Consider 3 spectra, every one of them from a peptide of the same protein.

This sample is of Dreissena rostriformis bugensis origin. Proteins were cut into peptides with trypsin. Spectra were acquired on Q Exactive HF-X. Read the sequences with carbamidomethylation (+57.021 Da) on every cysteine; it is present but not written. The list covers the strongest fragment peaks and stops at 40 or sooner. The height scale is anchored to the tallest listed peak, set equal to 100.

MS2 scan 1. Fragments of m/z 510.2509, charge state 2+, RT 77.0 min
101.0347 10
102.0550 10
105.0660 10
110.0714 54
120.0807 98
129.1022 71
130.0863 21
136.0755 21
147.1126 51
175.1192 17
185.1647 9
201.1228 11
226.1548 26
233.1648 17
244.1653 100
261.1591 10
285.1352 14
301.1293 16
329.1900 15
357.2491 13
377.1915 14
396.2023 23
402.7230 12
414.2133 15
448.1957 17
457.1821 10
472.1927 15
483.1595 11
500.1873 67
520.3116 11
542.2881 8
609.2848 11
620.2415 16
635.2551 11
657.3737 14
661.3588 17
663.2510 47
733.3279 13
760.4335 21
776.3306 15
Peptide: (carb)-GDFHYLPK (0.85)
Labelled peaks:
101.0347 10 b1
102.0550 10 unknown
105.0660 10 unknown
110.0714 54 Imm-H
120.0807 98 Imm-F
129.1022 71 y1-H2O
130.0863 21 y1-NH3
136.0755 21 Imm-Y
147.1126 51 y1
175.1192 17 unknown
185.1647 9 unknown
201.1228 11 unknown
226.1548 26 y2-H2O
233.1648 17 unknown
244.1653 100 y2
261.1591 10 unknown
285.1352 14 internal-FH
301.1293 16 internal-HY
329.1900 15 y5++
357.2491 13 y3
377.1915 14 unknown
396.2023 23 unknown
402.7230 12 y6++
414.2133 15 internal-HYL
448.1957 17 internal-FHY
457.1821 10 unknown
472.1927 15 a4
483.1595 11 unknown
500.1873 67 b4
520.3116 11 y4
542.2881 8 unknown
609.2848 11 unknown
620.2415 16 unknown
635.2551 11 a5
657.3737 14 y5
661.3588 17 unknown
663.2510 47 b5
733.3279 13 unknown
760.4335 21 unknown
776.3306 15 b6

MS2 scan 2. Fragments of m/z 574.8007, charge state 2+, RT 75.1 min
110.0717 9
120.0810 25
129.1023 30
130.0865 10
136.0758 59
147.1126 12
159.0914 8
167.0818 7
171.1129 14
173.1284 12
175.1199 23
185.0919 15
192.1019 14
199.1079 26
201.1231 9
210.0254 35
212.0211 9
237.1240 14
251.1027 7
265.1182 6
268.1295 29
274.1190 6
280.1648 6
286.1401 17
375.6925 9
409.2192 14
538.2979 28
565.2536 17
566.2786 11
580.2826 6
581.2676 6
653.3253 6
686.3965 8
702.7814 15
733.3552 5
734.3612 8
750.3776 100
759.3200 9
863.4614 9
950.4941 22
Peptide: TPSIPDYTVR (0.99)
Labelled peaks:
110.0717 9 unknown
120.0810 25 unknown
129.1023 30 unknown
130.0865 10 unknown
136.0758 59 Imm-Y
147.1126 12 unknown
159.0914 8 unknown
167.0818 7 internal-PS-H2O
171.1129 14 a2
173.1284 12 internal-SI-CO
175.1199 23 y1
185.0919 15 internal-PS
192.1019 14 unknown
199.1079 26 b2
201.1231 9 internal-SI
210.0254 35 unknown
212.0211 9 unknown
237.1240 14 internal-YT-CO
251.1027 7 unknown
265.1182 6 internal-YT
268.1295 29 b3-H2O
274.1190 6 unknown
280.1648 6 unknown
286.1401 17 b3
375.6925 9 y6++
409.2192 14 unknown
538.2979 28 y4
565.2536 17 unknown
566.2786 11 unknown
580.2826 6 unknown
581.2676 6 unknown
653.3253 6 y5
686.3965 8 unknown
702.7814 15 unknown
733.3552 5 y6-NH3
734.3612 8 unknown
750.3776 100 y6
759.3200 9 unknown
863.4614 9 y7
950.4941 22 y8

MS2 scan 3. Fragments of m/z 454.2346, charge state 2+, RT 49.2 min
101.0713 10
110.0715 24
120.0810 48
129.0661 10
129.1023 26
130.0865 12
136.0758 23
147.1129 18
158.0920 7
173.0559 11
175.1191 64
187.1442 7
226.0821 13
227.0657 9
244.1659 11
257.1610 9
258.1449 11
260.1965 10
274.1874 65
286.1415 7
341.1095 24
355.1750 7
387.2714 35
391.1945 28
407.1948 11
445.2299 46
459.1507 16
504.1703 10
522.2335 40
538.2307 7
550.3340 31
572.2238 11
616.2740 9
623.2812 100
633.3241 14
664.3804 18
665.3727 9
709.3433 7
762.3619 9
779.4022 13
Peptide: QDNYIVR (0.99)
Labelled peaks:
101.0713 10 a1
110.0715 24 unknown
120.0810 48 unknown
129.0661 10 unknown
129.1023 26 unknown
130.0865 12 unknown
136.0758 23 Imm-Y
147.1129 18 unknown
158.0920 7 y1-NH3
173.0559 11 unknown
175.1191 64 y1
187.1442 7 unknown
226.0821 13 b2-H2O
227.0657 9 b2-NH3
244.1659 11 unknown
257.1610 9 y2-NH3
258.1449 11 unknown
260.1965 10 unknown
274.1874 65 y2
286.1415 7 unknown
341.1095 24 b3-NH3
355.1750 7 unknown
387.2714 35 y3
391.1945 28 internal-NYI
407.1948 11 unknown
445.2299 46 precursor-H2O++
459.1507 16 unknown
504.1703 10 b4-NH3
522.2335 40 unknown
538.2307 7 unknown
550.3340 31 y4
572.2238 11 unknown
616.2740 9 b5-H2O
623.2812 100 unknown
633.3241 14 unknown
664.3804 18 y5
665.3727 9 unknown
709.3433 7 unknown
762.3619 9 unknown
779.4022 13 y6

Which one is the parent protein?
phosphoenolpyruvate carboxykinase (GTP) (DPMN_174514, A0A9D4E6I1, Dreissena polymorpha).

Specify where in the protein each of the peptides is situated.
GDFHYLPK (36-43), QDNYIVR (91-97), TPSIPDYTVR (318-327).

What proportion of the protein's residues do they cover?
covered=25; length=650 residues; coverage=4%